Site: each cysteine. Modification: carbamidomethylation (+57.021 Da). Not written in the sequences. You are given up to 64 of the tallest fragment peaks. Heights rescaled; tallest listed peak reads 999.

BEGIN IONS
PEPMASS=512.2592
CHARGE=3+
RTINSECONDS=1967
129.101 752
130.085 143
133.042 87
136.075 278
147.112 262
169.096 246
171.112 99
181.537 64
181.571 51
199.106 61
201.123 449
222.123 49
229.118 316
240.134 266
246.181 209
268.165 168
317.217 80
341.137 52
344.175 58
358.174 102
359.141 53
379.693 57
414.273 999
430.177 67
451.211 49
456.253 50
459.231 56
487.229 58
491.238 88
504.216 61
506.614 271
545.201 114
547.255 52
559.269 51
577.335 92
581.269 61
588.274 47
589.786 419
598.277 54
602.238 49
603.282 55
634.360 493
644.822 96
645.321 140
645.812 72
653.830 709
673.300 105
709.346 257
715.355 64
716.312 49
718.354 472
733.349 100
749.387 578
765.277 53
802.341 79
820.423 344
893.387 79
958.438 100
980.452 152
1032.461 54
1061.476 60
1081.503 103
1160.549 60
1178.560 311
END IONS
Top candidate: VEKPTCAN[Deamidated]GYPAVK - 99%
Modified residues: deamidation on N8; Molecular formula: C67H107N17O22S; Calculated mass: 1533.7497 Da; Mass error: +3.9 ppm; Share of listed intensity explained: 80%; Bond coverage: 13 of 13; Protein: Mucin-5AC (MUC5AC, P98088); Neutral mass: 1533.756 Da; Residues whose order the peaks leave open: none
What each peak is: 414.273 -> y4+, 129.101 -> y1-H2O+, 653.830 -> y12++, 749.387 -> y7+, 634.360 -> y6+, 718.354 -> y13++, 201.123 -> a2+, 589.786 -> y11++, 820.423 -> y8+, 229.118 -> b2+, 1178.560 -> y11+, 136.075 -> Y immonium, 147.112 -> y1+, 709.346 -> y13-H2O++, 169.096 -> internal-PA, 246.181 -> y2+, 268.165 -> internal-PAV, 980.452 -> y9+, 130.085 -> y1-NH3+, 645.321 -> y12-NH3++, 545.201 -> internal-PTCAN[Deamidated], 1081.503 -> y10+, 358.174 -> b6++, 958.438 -> b9+, 171.112 -> internal-AV, 644.822 -> y12-H2O++, 577.335 -> y5+, 133.042 -> C(cam) immonium, 317.217 -> y3+, 430.177 -> internal-PTCA, 715.355 -> b6+, 581.269 -> y11-NH3++, 1160.549 -> y11-H2O+, 359.141 -> internal-PTC, 451.211 -> b8++

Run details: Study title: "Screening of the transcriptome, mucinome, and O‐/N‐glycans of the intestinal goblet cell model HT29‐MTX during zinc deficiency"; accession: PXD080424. The sample analysed here came from Homo sapiens. Protease for the digest: trypsin. Acquisition details: instrument Orbitrap Eclipse, fragmentation HCD.